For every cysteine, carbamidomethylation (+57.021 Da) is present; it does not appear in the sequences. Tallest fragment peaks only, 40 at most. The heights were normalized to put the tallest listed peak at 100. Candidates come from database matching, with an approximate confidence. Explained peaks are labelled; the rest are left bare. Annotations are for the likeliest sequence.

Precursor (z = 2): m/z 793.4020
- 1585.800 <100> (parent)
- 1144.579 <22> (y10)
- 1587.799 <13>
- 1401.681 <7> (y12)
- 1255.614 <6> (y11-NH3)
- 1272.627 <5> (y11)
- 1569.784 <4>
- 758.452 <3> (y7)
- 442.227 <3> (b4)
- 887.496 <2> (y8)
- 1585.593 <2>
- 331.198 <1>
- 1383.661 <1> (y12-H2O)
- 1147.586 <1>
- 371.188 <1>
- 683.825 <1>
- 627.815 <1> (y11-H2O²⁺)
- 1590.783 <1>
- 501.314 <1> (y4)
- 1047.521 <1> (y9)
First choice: ALEQPCEGSLTRPK
Posterior probability: 99%
Other contenders: none found
Modified residues: only the fixed ones | Chemical formula: C66H112N20O23S | Mass error: -2.2 ppm | Explained intensity: 86% | Backbone bonds with an ion: 7 of 13 | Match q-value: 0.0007 | Source protein: Complexin-2 (Cplx2, P84086) | Location: 85-98 | Termini: one end was not made by the enzyme | Order not fixed by the main ion series: A1-L2, G8-L10, T11-K14

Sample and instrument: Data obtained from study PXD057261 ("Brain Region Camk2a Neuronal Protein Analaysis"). organism=Mus musculus. Brain tissue sonicated in urea/SDS lysis buffer, lipid and nucleic acid removal, pre-clearing, enrichment of azide-labelled proteins on DBCO agarose beads, digestion, desalting; nanoElute C18 25 cm, 32 min gradient, timsTOF Pro DDA-PASEF. Sample details: extract: BONCAT-labelled protein enrichment (DBCO beads). Proteolysis was carried out with trypsin. MS instrument: timsTOF Pro.